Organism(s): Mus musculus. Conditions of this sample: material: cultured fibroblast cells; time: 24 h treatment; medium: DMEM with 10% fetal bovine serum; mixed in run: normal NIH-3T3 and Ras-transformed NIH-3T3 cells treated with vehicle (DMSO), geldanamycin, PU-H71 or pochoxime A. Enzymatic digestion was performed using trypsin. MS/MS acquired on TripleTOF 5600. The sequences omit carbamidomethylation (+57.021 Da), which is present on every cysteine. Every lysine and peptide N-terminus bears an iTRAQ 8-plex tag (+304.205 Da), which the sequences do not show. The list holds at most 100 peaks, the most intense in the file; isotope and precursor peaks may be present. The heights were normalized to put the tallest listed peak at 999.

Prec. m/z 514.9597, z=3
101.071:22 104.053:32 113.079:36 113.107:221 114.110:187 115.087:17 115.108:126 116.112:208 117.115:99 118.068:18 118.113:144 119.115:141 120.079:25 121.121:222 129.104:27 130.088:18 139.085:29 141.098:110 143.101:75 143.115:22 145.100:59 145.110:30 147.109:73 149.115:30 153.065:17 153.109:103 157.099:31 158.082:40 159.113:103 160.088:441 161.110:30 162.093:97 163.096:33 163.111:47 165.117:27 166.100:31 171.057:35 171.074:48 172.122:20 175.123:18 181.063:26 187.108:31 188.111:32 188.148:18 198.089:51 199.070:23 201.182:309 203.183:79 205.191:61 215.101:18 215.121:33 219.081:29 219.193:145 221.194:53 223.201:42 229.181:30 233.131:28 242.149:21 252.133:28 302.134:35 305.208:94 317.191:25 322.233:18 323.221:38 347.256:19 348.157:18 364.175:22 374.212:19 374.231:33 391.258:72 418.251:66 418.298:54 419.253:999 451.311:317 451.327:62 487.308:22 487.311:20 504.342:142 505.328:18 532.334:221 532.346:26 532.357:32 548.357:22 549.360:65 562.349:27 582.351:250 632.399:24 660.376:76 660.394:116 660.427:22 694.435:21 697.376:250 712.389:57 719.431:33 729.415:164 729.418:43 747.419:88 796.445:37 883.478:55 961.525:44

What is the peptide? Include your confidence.
NLQSVDMK, probability 0.99

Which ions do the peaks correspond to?
101.07 = imm. Q, 104.05 = imm. M, 113.11 = reporter ion, 114.11 = reporter ion, 115.11 = reporter ion, 116.11 = reporter ion, 117.12 = reporter ion, 118.11 = reporter ion, 119.12 = reporter ion, 121.12 = reporter ion, 215.10 = internal-VD, 242.15 = internal-LQ, 305.21 = cleaved tag, 391.26 = a1, 419.25 = b1, 451.31 = y1, 504.34 = a2, 532.33 = b2, 582.35 = y2, 632.40 = a3, 660.39 = b3, 697.38 = y3, 719.43 = a4, 729.42 = b4-H2O, 747.42 = b4, 796.45 = y4, 883.48 = y5, 961.53 = b6

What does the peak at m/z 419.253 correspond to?
The peak at m/z 419.253 comes from b1, that is, the first residue (N), charge 1+.